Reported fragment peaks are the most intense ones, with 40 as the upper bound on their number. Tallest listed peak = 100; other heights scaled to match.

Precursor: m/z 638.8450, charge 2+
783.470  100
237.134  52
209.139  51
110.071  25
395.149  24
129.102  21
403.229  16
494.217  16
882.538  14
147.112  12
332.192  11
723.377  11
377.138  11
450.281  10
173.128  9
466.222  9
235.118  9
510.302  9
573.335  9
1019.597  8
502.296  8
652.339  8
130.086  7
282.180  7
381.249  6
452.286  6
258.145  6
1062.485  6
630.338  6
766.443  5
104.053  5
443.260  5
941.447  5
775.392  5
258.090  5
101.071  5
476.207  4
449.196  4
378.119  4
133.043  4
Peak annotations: 783.470 = y8, 237.134 = int(HV), 209.139 = int(HV-CO), 110.071 = immonium H, 395.149 = b3, 129.102 = y1-H2O, 403.229 = y4, 494.217 = b4, 882.538 = y9, 147.112 = y1, 332.192 = y3, 377.138 = b3-H2O, 466.222 = a4, 235.118 = int(PH), 510.302 = y10^2+, 573.335 = y6, 1019.597 = y10, 502.296 = y5, 130.086 = y1-NH3, 282.180 = int(PIA), 381.249 = int(VPIA), 452.286 = int(PIAVA), 258.145 = y2-NH3, 766.443 = y8-NH3, 775.392 = b7, 258.090 = b2, 101.071 = immonium Q, 476.207 = b4-H2O, 133.043 = a1
Assignment: C[Carbamidomethyl]PHVPIAVAGQK (confident, 99%)
Modifications: carbamidomethylation on C1 | Error: -0.3 ppm | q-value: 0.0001 | Protein: Obscurin (OBSCN, Q5VST9) | Protein positions: 5726-5737 | Precursor neutral mass: 1275.675 Da | Stretches of unproven order: C1-P2, P5-I6, G10-Q11

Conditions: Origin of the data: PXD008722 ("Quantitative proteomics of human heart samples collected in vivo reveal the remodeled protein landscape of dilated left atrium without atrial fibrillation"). The sample is from Homo sapiens. The sample: material: right atrium biopsy; clinical group: mitral valve regurgitation; fraction: 2. For digestion, trypsin was used. Setup: Q Exactive, HCD.